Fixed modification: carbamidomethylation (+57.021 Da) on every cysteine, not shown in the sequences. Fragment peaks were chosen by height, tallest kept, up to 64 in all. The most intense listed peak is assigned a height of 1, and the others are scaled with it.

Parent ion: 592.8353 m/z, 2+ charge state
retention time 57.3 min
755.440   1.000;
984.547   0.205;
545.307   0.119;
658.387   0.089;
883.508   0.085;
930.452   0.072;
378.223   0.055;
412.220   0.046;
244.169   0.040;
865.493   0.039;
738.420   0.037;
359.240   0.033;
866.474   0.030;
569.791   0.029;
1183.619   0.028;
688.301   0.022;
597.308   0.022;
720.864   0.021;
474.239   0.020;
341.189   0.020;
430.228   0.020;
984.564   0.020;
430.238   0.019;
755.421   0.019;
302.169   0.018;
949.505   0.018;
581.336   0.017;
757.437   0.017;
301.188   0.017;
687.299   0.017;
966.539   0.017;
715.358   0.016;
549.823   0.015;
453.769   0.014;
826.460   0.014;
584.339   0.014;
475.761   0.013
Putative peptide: SITQPLGEALR
Estimated confidence: toss-up
Other candidates: SITQPIGEALR [toss-up]
Mass alone cannot separate the I and L versions.
Observed mass: 1183.656 Da
Matched peaks (first sequence):
359.24 → y_3
545.31 → y_5
658.39 → y_6
755.44 → y_7
378.22 → y_7^2
883.51 → y_8
984.55 → y_9
302.17 → b_3
430.23 → b_4
738.42 → y_7-NH3
865.49 → y_8-H2O
866.47 → y_8-NH3
966.54 → y_9-H2O
412.22 → b_4-H2O

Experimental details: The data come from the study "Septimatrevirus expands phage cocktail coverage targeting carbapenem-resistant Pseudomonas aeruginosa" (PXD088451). Digestion enzyme: trypsin. The peptides were measured on timsTOF HT.